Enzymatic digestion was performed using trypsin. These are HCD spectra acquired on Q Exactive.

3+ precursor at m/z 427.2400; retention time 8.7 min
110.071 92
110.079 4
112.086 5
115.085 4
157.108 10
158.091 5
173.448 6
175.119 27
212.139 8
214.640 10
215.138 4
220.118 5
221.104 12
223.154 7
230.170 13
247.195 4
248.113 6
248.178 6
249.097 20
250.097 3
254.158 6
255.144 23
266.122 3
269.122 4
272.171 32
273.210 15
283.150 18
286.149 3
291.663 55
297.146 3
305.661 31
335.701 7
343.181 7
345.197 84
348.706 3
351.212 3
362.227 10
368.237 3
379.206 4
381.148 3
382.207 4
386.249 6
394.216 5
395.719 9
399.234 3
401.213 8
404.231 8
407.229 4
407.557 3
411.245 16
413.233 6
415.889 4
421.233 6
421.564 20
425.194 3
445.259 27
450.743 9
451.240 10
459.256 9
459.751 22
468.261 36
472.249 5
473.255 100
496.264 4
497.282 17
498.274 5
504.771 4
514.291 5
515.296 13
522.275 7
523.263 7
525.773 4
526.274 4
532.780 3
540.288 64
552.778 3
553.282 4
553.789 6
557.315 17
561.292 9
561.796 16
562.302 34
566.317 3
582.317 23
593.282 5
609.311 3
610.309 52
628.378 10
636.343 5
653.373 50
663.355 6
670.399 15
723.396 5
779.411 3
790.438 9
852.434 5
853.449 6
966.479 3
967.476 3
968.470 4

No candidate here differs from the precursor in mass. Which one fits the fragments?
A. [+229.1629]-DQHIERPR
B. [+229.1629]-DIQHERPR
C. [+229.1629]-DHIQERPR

A; [+229.1629]-DQHIERPR. b and y ions matched to peaks: 15 for A, 9 for B and 9 for C.

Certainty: secure
Fragment assignments:
ion	m/z
imm H	110.071
imm R-NH3	112.086
y1-H2O	157.108
y1-NH3	158.091
y1	175.119
y3 2+	214.640
whole tag	230.170
y2-H2O	254.158
y2-NH3	255.144
y2	272.171
internal ER	286.149
b3-NH3 2+	297.146
b3 2+	305.661
y5 2+	335.701
b1	345.197
internal QHI	379.206
y6-NH3 2+	395.719
internal IER	399.234
y6 2+	404.231
y3-NH3	411.245
p-H2O 3+	421.233
p-NH3 3+	421.564
a2	445.259
y7-H2O 2+	459.256
y7-NH3 2+	459.751
y7 2+	468.261
b2	473.255
b6-NH3 2+	496.264
b6 2+	504.771
y4-NH3	540.288
y4	557.315
a3	582.317
b3-NH3	593.282
b3	610.309
y5-NH3	653.373
y5	670.399
b4	723.396
y6-NH3	790.438
b5	852.434